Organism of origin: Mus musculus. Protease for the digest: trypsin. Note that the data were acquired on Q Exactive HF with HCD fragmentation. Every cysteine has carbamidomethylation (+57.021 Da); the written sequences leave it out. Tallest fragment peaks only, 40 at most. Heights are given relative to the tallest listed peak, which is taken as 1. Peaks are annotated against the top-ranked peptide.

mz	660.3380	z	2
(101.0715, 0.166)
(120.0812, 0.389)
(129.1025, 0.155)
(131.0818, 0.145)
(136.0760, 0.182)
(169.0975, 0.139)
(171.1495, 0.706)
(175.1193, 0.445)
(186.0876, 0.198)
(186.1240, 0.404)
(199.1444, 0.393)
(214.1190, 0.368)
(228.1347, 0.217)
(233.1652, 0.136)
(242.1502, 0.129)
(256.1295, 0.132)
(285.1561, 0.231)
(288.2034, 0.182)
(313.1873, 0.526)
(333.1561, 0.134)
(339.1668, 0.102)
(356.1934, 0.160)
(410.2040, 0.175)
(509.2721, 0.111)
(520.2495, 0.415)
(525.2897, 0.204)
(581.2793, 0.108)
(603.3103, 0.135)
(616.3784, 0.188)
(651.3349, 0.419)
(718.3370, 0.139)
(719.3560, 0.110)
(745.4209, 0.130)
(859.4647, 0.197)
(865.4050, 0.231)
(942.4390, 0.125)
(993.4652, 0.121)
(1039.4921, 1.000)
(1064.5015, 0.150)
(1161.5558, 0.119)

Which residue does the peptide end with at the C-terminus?
Arginine, R.

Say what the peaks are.
175.12 = y1 +R; 288.20 = y2 +L; 616.38 = y5 +SLQ; 745.42 = y6 +E; 859.46 = y7 +N; 186.09 = b2 +QG; 333.16 = b3 +F; 101.07 = a1; 651.33 = parent-H2O++; 120.08 = imm. F

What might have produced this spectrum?
QGFQNESLQLR
Certainty: confident, 99%
Another precursor seems to contribute: VVNVANLGAVPSSQDNVHR, 3+, precursor 659.35. Ions: 199.14 = b2; 313.19 = b3; 525.29 = y4; 942.44 = y8; 1039.49 = y9